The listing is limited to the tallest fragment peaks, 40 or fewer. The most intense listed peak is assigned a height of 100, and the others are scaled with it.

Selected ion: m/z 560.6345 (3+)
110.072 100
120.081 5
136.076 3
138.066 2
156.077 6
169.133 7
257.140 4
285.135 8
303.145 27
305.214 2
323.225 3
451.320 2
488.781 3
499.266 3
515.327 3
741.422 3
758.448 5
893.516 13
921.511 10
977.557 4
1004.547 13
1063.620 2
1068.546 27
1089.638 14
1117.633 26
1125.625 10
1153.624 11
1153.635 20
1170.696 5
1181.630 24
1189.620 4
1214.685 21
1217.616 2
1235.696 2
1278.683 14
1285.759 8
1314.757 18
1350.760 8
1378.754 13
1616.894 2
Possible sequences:
1) (tmtpro)-ARPEYM(ox)IPVHF | more likely than not, 70%
2) (tmtpro)-ARPEYM(ox)LPVHF | less likely, 30%
Mass alone cannot separate the I and L versions.
Annotation under the best match: 110.072 immonium H, 120.081 immonium F, 136.076 immonium Y, 285.135 y2-H2O+, 303.145 y2+, 305.214 tag ion, 499.266 y4+, 515.327 b2-NH3+, 741.422 b4-NH3+, 758.448 b4+, 893.516 a5+, 921.511 b5+, 1004.547 b6-CH4SO+, 1068.546 b6+, 1117.633 b7-CH4SO+, 1153.635 a7+, 1181.630 b7+, 1214.685 b8-CH4SO+, 1278.683 b8+

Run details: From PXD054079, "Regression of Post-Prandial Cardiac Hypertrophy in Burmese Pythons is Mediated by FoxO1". The material is from Python bivittatus. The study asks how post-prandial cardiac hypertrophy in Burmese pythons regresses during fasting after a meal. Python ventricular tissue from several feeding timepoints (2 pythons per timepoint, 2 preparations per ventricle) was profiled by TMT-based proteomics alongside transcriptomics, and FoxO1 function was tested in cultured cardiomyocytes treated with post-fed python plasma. Sample details: material: heart ventricle tissue; mixed: pooled feeding timepoints (TMT multiplex). Cleaved with trypsin. The measurements were made on Q Exactive HF-X. Charge deconvolution was applied to those fragments whose charge was readable.